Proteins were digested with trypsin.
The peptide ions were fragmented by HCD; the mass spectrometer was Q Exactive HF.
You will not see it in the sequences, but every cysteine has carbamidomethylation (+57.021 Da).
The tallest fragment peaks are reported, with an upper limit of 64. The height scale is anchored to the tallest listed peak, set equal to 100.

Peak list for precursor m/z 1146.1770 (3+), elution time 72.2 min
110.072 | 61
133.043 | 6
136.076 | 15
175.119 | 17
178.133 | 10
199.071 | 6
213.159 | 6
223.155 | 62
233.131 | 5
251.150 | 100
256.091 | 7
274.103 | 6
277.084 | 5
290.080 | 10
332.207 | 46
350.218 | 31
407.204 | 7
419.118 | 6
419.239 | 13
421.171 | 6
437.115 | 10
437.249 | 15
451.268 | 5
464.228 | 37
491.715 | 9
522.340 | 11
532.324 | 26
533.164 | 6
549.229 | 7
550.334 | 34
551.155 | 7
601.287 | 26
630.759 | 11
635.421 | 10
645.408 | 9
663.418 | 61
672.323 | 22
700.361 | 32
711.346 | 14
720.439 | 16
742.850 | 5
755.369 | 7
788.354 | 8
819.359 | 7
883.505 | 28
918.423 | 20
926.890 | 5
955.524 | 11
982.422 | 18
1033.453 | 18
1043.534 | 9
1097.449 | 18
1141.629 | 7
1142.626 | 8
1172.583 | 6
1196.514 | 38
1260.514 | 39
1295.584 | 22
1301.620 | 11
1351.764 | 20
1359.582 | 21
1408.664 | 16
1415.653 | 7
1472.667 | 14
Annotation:
* 110.072 = immonium H
* 133.043 = immonium C(cam)
* 136.076 = immonium Y
* 175.119 = y1
* 213.159 = int. LV
* 223.155 = a2
* 251.150 = b2
* 277.084 = int. EM(ox)
* 290.080 = int. CE
* 350.218 = b3
* 407.204 = y3
* 419.239 = b4-H2O
* 437.115 = int. CEM(ox)
* 437.249 = b4
* 464.228 = y4
* 491.715 = y8++
* 522.340 = a5
* 532.324 = b5-H2O
* 533.164 = int. CEEN
* 549.229 = y9++
* 550.334 = b5
* 551.155 = int. NCEM(ox)
* 601.287 = y5
* 630.759 = y10++
* 635.421 = a6
* 645.408 = b6-H2O
* 663.418 = b6
* 672.323 = y6
* 720.439 = b7
* 788.354 = b13++
* 819.359 = y7
* 883.505 = b8
* 918.423 = y8-CH4SO
* 982.422 = y8
* 1033.453 = y9-CH4SO
* 1043.534 = b9
* 1097.449 = y9
* 1172.583 = b10
* 1196.514 = y10-CH4SO
* 1260.514 = y10
* 1295.584 = y11-CH4SO
* 1301.620 = b11
* 1359.582 = y11
* 1408.664 = y12-CH4SO
* 1415.653 = b12
* 1472.667 = y12
Top hit: HLVSLIGYCEENCEM(ox)ILVYDYM(ox)AHGTMR
Posterior probability: 0.99
Modified residues: oxidation on M15 and oxidation on M22
Molecular formula: C147H226N38O47S5
Backbone bonds with an ion: 23 of 27
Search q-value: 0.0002
Order taken from the database: H1-L2, E14-I16, T26-M27